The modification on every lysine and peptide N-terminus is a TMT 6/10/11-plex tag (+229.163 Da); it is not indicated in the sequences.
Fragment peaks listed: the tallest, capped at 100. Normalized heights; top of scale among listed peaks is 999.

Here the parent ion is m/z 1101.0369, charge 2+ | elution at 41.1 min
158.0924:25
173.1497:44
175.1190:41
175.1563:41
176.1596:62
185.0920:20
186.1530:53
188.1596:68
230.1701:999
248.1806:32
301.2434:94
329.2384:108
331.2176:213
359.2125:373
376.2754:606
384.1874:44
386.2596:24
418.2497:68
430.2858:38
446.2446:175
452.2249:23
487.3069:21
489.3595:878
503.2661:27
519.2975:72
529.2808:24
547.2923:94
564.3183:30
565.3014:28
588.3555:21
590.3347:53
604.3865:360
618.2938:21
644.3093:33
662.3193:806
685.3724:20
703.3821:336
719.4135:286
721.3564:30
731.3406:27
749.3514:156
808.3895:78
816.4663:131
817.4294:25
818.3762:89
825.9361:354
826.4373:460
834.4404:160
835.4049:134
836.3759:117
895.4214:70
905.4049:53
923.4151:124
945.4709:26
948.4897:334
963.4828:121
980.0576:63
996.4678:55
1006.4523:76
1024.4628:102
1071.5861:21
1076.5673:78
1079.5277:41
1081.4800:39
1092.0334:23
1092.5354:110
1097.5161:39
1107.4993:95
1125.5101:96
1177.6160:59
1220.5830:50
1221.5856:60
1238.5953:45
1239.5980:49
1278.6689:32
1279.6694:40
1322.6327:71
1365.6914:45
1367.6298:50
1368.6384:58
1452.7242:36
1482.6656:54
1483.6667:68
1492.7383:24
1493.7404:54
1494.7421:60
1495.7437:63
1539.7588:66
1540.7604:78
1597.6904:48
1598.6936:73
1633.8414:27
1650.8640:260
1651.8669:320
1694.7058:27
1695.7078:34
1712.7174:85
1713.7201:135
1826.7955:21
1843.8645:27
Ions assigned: 230.1701 is intact tag, 331.2176 is a1, 359.2125 is b1, 376.2754 is y1, 418.2497 is a2, 446.2446 is b2, 489.3595 is y2, 519.2975 is a3, 529.2808 is b3-H2O, 547.2923 is b3, 604.3865 is y3, 644.3093 is b4-H2O, 662.3193 is b4, 719.4135 is y4, 721.3564 is a5, 731.3406 is b5-H2O, 749.3514 is b5, 808.3895 is a6, 818.3762 is b6-H2O, 834.4404 is y5, 836.3759 is b6, 895.4214 is a7, 905.4049 is b7-H2O, 923.4151 is b7, 945.4709 is y6-H2O, 963.4828 is y6, 996.4678 is a8, 1006.4523 is b8-H2O, 1024.4628 is b8, 1076.5673 is y7, 1092.0334 is p-H2O²⁺, 1092.5354 is p-NH3²⁺, 1097.5161 is a9, 1107.4993 is b9-H2O, 1125.5101 is b9, 1177.6160 is y8, 1220.5830 is b10-H2O, 1221.5856 is b10-H2O 13C, 1238.5953 is b10, 1239.5980 is b10 13C, 1278.6689 is y9, 1279.6694 is y9 13C, 1365.6914 is y10, 1367.6298 is b11, 1368.6384 is b11 13C, 1452.7242 is y11, 1482.6656 is b12, 1483.6667 is b12 13C, 1539.7588 is y12, 1540.7604 is y12 13C, 1597.6904 is b13, 1598.6936 is b13 13C, 1694.7058 is b14-H2O, 1695.7078 is b14-H2O 13C, 1712.7174 is b14, 1713.7201 is b14 13C
Top hit: ESTDSSSTTLEDDDIK - 99%
Modified residues: only the fixed ones
Elemental formula: C84[13C]8H151N19[15N]2O40
Matched intensity: 68%
Bond coverage: 15 of 15
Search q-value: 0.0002
Observed mass: 2200.059 Da
Order not shown by the fragments: none

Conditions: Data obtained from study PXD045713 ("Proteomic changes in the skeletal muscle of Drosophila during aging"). organism=Drosophila melanogaster. The sample: run type: fraction series; strain: w1118; material: thorax (skeletal muscle), male; mixed conditions: age 1 week and 8 weeks; fraction: 14. The digestion used trypsin. Run on Orbitrap Fusion, fragmented with HCD.